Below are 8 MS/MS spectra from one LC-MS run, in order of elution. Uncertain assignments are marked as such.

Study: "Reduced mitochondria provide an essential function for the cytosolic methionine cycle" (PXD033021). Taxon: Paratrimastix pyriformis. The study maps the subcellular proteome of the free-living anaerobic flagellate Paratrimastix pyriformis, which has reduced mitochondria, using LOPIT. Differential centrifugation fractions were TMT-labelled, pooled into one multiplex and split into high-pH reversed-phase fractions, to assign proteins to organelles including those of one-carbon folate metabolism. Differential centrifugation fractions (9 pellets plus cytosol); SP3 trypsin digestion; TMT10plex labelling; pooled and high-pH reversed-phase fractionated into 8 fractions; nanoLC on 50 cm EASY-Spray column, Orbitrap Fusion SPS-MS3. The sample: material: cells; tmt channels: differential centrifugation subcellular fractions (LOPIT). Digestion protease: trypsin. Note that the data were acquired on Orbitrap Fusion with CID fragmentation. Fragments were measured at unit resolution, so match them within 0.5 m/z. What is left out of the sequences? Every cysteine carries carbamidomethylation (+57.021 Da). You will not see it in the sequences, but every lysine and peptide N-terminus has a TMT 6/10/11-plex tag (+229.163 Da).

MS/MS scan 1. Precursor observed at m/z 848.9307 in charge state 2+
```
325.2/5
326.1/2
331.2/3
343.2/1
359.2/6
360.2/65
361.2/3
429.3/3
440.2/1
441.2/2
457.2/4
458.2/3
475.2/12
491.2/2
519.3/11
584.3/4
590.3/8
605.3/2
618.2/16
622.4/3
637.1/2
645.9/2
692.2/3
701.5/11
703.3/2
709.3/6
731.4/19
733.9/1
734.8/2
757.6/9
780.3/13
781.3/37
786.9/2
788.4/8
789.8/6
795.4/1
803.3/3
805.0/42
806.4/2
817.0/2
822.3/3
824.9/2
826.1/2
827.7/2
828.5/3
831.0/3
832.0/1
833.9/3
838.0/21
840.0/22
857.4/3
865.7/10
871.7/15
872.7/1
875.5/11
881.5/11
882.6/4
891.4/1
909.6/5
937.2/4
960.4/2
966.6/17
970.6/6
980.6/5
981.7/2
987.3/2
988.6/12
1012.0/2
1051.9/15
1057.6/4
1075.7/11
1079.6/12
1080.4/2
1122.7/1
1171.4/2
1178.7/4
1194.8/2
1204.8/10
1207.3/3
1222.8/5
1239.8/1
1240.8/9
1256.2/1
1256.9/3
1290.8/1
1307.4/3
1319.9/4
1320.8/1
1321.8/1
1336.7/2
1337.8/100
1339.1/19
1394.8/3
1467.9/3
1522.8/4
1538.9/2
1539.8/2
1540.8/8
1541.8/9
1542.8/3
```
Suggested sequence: ECVLGSLSFN(deam)GQR
Certainty: fairly confident, 95%
Runners-up: none in contention
Residues the ladder does not order: none
Assignments: {"y(3)": 360.2, "y(4)": 475.2, "y(5)": 622.4, "y(6)": 709.3, "y(7)": 822.3, "y(8)": 909.6, "y(9)": 966.6, "y(10)": 1079.6, "y(11)": 1178.7, "b(1)": 359.2, "b(2)": 519.3, "b(3)": 618.2, "b(4)": 731.4, "b(5)": 788.4, "b(6)": 875.5, "b(7)": 988.6, "b(8)": 1075.7, "b(9)": 1222.8, "b(10)": 1337.8, "b(11)": 1394.8, "b(12)": 1522.8, "y(4)-H2O": 457.2, "b(6)-H2O": 857.4, "b(7)-H2O": 970.6, "b(8)-H2O": 1057.6, "b(9)-H2O": 1204.8, "a(1)": 331.2, "a(3)": 590.3, "parent-H2O 2+": 840.0, "y(3) iso1": 361.2, "y(10) iso1": 1080.4}

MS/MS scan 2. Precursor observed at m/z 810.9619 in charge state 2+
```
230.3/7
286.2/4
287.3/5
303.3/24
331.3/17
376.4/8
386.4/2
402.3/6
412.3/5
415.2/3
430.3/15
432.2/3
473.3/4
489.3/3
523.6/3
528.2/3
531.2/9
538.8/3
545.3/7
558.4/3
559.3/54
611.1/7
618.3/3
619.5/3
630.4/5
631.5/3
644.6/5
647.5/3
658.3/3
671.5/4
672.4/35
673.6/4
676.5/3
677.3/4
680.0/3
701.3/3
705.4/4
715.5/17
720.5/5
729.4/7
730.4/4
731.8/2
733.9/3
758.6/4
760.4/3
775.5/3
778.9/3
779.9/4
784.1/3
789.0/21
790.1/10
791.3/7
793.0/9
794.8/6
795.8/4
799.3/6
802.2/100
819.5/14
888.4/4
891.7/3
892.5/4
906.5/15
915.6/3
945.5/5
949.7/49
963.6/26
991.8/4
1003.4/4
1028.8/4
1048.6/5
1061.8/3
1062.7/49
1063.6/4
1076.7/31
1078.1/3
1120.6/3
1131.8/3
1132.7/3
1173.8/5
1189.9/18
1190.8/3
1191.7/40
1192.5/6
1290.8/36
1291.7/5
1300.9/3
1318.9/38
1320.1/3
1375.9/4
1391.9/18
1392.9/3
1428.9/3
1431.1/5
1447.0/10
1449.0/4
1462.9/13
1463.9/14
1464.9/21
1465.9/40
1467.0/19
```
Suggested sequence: TVELFSGIIQ(deam)GAR
Certainty: confident, 99%
Runners-up: none in contention
Protein match: Phosphoglycerate kinase (PGK, A0SNX2); Organism: Paratrimastix pyriformis; Residues the ladder does not order: none
Assignments: {"y(4)": 432.2, "y(5)": 545.3, "y(7)": 715.5, "y(9)": 949.7, "y(10)": 1062.7, "y(11)": 1191.7, "y(12)": 1290.8, "b(1)": 331.3, "b(2)": 430.3, "b(3)": 559.3, "b(4)": 672.4, "b(5)": 819.5, "b(6)": 906.5, "b(7)": 963.6, "b(8)": 1076.7, "b(9)": 1189.9, "b(10)": 1318.9, "b(11)": 1375.9, "b(12)": 1447.0, "y(3)-NH3": 286.2, "y(11)-H2O": 1173.8, "b(2)-H2O": 412.3, "b(7)-H2O": 945.5, "b(10)-H2O": 1300.9, "b(12)-H2O": 1428.9, "a(4)": 644.6, "y(3) or a(1)": 303.3, "parent-H2O 2+": 802.2, "b(4) iso1": 673.6, "y(10) iso1": 1063.6, "b(9) iso1": 1190.8, "y(12) iso1": 1291.7}

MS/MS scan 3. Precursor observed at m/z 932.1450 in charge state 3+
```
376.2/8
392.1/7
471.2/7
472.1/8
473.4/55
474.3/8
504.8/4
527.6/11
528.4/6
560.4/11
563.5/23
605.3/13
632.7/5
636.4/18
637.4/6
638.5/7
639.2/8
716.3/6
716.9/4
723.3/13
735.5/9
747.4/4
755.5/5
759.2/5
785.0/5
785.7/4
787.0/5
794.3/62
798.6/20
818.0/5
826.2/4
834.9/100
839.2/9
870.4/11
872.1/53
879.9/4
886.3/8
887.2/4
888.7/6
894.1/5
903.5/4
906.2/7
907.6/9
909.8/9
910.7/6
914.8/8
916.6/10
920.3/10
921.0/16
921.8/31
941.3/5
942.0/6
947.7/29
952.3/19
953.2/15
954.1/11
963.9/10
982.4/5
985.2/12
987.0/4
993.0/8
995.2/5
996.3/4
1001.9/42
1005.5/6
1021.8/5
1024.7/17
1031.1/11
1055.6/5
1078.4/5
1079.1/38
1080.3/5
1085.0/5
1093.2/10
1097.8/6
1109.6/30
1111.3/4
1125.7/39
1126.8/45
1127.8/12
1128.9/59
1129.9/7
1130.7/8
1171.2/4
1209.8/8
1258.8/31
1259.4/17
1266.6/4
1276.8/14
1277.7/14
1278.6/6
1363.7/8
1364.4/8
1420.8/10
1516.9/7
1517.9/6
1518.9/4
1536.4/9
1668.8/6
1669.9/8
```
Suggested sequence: TPTPPAFLAPFM(ox)PQVPTTSEFDR at M+2
Certainty: leaning, 70%
Runners-up: TPTPPAFLAPFM(ox)PQ(deam)VPTTSEFDR at M+1, doubtful, 10%
The extra dalton could be deamidation or an isotope peak.
Assignments under the best match: {"y(8)": 952.3, "y(14) 2+": 834.9, "y(15) 2+": 870.4, "b(5)": 723.3, "b(6)": 794.3, "b(7)": 941.3, "b(9)": 1125.7, "b(9) 2+": 563.5, "b(15) 2+": 921.0, "y(11)-NH3": 1259.4, "b(13)-H2O 2+": 798.6, "y(8) iso1": 953.2}

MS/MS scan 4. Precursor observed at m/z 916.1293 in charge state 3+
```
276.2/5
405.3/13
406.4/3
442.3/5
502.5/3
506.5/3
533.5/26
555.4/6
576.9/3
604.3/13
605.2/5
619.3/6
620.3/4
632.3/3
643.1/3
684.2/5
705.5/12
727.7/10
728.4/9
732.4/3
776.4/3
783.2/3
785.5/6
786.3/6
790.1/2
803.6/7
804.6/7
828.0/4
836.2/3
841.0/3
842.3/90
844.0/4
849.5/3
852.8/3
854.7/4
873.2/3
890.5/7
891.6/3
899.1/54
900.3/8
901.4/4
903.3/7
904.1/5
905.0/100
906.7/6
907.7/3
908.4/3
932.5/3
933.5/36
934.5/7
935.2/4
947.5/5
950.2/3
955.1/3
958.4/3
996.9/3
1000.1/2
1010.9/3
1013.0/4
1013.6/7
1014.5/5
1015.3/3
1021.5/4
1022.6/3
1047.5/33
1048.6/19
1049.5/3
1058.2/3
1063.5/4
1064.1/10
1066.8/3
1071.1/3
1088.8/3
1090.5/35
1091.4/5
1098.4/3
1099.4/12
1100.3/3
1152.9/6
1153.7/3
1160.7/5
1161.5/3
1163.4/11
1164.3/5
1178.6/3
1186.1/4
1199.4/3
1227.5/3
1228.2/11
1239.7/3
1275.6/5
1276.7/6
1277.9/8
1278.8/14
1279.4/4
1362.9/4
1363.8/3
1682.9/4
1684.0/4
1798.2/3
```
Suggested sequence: YLILASMMSQSDINPM(ox)TAQETR at M+1
Certainty: fairly confident, 85%
Runners-up: none in contention
Protein match: COP9 signalosome complex subunit 2 (PAPYR_6561, A0ABQ8UHK6); Organism: Paratrimastix pyriformis; Residues the ladder does not order: Y1-L2, L4-A5, S6-S9, Q10-S11, D12-I13, P15-M16, T21-R22
Assignments: {"y(2)": 276.2, "y(3)": 405.3, "y(4)": 533.5, "y(5)": 604.3, "y(6)": 705.5, "y(9)": 1063.5, "y(19) 2+": 1064.1, "b(2)": 506.5, "b(5)": 803.6, "b(9)": 1239.7, "b(11) 2+": 727.7, "b(13)": 1682.9, "b(13) 2+": 842.3, "b(14) 2+": 899.1, "y(3) iso1": 406.4, "y(5) iso1": 605.2, "b(13) iso1": 1684.0}

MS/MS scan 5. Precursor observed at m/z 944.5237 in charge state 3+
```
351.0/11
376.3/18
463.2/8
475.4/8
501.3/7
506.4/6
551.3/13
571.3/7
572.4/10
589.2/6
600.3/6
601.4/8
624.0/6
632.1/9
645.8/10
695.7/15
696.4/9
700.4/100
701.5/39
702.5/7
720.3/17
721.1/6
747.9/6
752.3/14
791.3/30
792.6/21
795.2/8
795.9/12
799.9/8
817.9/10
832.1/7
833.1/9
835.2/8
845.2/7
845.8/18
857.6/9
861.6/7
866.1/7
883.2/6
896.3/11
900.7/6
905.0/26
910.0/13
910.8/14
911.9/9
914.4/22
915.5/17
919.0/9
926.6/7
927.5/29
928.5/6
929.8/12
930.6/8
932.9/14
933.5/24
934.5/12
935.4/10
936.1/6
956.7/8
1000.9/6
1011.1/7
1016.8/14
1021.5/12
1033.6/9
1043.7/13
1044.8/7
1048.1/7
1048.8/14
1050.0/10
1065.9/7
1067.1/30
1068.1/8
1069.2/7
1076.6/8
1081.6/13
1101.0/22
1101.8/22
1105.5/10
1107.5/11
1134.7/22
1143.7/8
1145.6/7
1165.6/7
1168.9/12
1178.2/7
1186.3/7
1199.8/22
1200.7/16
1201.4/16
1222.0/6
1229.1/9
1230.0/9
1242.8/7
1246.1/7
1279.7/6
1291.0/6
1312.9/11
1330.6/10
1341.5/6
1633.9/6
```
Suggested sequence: DFEVAPLVVLNN(deam)FTQDVPQVK
Certainty: tentative, 45%
Runners-up: DFEVAPLVVLN(deam)NFTQDVPQVK, tentative, 40%
Protein match: Brix domain (PAPYR_10526, A0ABQ8U9Y7); Organism: Paratrimastix pyriformis
Assignments under the best match: {"y(1)": 376.3, "y(2)": 475.4, "y(4)": 700.4, "y(6)": 914.4, "y(8)": 1143.7, "y(8) 2+": 572.4, "y(9) 2+": 645.8, "y(16) 2+": 1021.5, "b(4)": 720.3, "b(5)": 791.3, "b(9)": 1199.8, "b(10)": 1312.9, "b(13) 2+": 845.2, "b(20) 2+": 1229.1, "y(4) iso1": 701.5, "b(4) iso1": 721.1, "b(9) iso1": 1200.7}

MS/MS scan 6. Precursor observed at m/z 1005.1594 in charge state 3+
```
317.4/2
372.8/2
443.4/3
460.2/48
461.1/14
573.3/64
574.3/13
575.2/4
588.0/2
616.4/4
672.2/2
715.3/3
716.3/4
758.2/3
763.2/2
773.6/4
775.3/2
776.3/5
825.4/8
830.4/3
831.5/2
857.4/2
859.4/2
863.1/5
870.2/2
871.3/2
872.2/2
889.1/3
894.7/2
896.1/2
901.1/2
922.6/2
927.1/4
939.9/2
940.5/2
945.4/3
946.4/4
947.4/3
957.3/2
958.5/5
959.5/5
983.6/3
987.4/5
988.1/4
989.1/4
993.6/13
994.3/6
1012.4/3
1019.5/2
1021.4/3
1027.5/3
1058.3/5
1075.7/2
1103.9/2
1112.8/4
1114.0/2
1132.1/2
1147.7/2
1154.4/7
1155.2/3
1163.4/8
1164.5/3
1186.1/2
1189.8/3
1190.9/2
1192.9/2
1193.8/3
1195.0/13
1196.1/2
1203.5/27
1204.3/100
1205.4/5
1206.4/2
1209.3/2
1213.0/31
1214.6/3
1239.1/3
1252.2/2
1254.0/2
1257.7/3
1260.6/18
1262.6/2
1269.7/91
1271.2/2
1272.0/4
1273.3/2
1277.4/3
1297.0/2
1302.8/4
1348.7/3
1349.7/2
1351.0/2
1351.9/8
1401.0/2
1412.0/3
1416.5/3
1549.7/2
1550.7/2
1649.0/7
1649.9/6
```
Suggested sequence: SWIVDGASFEDLVCDQNGTVLPGM(ox)R at M+2
Certainty: doubtful, 25%
Runners-up: none in contention
Assignments: {"y(11)": 1203.5, "b(3)": 616.4, "b(4)": 715.3, "b(5)": 830.4, "b(7)": 958.5, "b(12)": 1549.7, "b(13)": 1649.0, "b(13) 2+": 825.4, "b(5) iso1": 831.5, "b(12) iso1": 1550.7, "b(13) iso1": 1649.9}

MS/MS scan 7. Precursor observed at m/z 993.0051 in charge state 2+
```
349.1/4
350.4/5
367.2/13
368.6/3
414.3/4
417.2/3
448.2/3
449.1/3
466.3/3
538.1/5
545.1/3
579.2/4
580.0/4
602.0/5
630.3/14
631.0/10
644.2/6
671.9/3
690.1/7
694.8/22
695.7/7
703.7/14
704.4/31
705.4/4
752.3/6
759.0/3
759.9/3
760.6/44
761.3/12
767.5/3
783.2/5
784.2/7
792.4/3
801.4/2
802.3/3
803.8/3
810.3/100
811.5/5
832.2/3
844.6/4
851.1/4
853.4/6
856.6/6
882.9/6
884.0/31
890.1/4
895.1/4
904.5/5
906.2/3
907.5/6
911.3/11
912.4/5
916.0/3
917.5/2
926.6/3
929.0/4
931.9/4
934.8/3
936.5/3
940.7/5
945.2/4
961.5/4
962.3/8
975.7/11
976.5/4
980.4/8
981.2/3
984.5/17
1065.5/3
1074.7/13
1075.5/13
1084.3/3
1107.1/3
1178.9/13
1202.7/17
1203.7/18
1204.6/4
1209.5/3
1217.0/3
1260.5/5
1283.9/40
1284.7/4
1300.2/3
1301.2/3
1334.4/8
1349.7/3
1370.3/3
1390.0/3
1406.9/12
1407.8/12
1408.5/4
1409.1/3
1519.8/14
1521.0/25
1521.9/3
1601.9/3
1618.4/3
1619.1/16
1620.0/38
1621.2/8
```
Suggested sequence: LADNCTGLQGFLVFNS
Certainty: fairly confident, 90%
Runners-up: none in contention
Protein match: Tubulin alpha chain (PAPYR_3322, A0ABQ8UMB2); Organism: Paratrimastix pyriformis; Residues the ladder does not order: L1-A2, D3-T6, G10-F11, F14-S16
Assignments: {"y(3)": 367.2, "y(4)": 466.3, "y(8)": 911.3, "b(2)": 414.3, "b(6)": 904.5, "b(7)": 961.5, "b(8)": 1074.7, "b(9)": 1202.7, "b(11)": 1406.9, "b(12)": 1519.8, "b(13)": 1619.1, "b(13)-NH3": 1601.9, "y(8) iso1": 912.4, "b(11) iso1": 1407.8}

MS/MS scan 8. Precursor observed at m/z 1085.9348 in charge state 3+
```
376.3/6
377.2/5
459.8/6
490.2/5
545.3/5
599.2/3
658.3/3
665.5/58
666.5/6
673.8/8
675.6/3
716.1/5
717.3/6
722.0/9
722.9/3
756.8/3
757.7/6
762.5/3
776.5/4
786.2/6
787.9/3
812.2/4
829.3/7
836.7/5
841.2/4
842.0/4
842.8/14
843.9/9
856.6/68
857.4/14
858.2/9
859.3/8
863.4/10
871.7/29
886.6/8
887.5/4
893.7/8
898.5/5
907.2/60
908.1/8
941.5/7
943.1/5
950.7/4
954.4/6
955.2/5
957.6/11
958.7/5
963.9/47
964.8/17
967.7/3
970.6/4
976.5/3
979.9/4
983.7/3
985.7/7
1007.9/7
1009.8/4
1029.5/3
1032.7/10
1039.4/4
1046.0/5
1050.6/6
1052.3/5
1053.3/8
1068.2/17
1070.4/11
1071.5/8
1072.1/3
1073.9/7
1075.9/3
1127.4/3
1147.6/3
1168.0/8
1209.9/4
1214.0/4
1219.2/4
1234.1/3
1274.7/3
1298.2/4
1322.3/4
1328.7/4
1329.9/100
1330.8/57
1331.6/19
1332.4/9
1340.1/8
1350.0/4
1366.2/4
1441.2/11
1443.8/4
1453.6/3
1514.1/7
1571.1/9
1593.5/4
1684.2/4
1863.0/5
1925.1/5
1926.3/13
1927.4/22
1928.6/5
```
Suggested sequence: FIGPLVPM(ox)LDENLGALPPAVEESMLK at M+1
Certainty: confident, 98%
Runners-up: none in contention
Protein match: Ubiquitinconjugating enzyme subfamily protein (PAPYR_6789, A0ABQ8UK41); Organism: Paratrimastix pyriformis; Residues the ladder does not order: F1-L5, P7-L9, E11-N12, P17-E21, E22-L25
Assignments: {"y(1)": 376.3, "y(5)": 836.7, "y(10)": 1329.9, "y(11) 2+": 722.0, "y(12)": 1514.1, "y(13)": 1571.1, "y(13) 2+": 786.2, "y(14)": 1684.2, "y(14) 2+": 842.8, "y(16)": 1927.4, "b(5)": 757.7, "b(6)": 856.6, "b(9)": 1214.0, "b(14) 2+": 871.7, "b(15) 2+": 907.2, "b(16)": 1926.3, "b(16) 2+": 963.9, "b(6) iso1": 857.4, "y(10) iso1": 1330.8, "y(16) iso1": 1928.6}